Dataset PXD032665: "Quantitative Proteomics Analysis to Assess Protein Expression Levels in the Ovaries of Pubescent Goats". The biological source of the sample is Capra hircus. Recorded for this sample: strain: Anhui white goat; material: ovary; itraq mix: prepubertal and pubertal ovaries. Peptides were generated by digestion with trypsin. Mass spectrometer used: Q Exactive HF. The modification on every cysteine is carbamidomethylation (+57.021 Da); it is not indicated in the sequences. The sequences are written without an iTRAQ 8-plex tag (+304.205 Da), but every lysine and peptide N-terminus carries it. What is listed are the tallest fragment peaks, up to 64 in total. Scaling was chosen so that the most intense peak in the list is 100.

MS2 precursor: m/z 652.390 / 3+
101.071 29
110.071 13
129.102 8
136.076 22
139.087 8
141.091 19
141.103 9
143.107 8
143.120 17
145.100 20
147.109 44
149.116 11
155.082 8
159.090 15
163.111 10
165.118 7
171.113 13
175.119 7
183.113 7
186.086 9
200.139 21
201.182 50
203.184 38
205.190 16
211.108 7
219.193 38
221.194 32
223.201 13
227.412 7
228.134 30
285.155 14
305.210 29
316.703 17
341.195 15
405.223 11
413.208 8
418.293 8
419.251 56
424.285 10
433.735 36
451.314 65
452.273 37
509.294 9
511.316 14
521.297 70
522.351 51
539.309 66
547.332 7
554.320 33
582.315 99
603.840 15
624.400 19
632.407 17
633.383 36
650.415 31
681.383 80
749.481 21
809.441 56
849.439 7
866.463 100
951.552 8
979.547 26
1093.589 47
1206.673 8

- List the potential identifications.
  {"NYVQGINLVQAK": "99%"}

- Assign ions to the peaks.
  immonium Q at 101.07, immonium Y at 136.08, int GI at 171.11, int QG at 186.09, int VQ-CO at 200.14, int VQ at 228.13, int VQG at 285.16, intact tag at 305.21, b1 at 419.25, y1 at 451.31, y2 at 522.35, a2 at 554.32, b2 at 582.32, y3-NH3 at 633.38, y3 at 650.42, b3 at 681.38, y4 at 749.48, b4 at 809.44, b5-NH3 at 849.44, b5 at 866.46, a6 at 951.55, b6 at 979.55, b7 at 1093.59, b8 at 1206.67

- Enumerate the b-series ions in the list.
  b1, b2, b3, b4, b5, b6, b7 and b8.

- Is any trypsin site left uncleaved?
  Count: 0.